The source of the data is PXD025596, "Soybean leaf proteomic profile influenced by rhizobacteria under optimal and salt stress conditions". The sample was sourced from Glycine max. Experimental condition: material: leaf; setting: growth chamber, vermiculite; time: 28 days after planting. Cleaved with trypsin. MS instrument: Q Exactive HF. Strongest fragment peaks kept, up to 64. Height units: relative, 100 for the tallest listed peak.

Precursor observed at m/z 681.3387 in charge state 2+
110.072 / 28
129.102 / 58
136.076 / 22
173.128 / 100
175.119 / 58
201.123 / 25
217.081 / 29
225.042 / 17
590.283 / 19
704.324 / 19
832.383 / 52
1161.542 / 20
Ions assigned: 175.119: y1 +R, 590.283: y5, 704.324: y6 +N, 832.383: y7 +Q, 1161.542: y10 +SEL, 201.123: b2 +SL, 173.128: a2, 217.081: int. SE
Possible peptides:
1) SLSELQNTGQER | 90%
Molecular formula: C54H92N18O23; Monoisotopic mass: 1360.6583 Da; Share of listed intensity explained: 72%; From protein: AB hydrolase-1 domain-containing protein (LOC100808779, I1LTV2); Order not shown by the fragments: S1-L2, S3-L5, T8-E11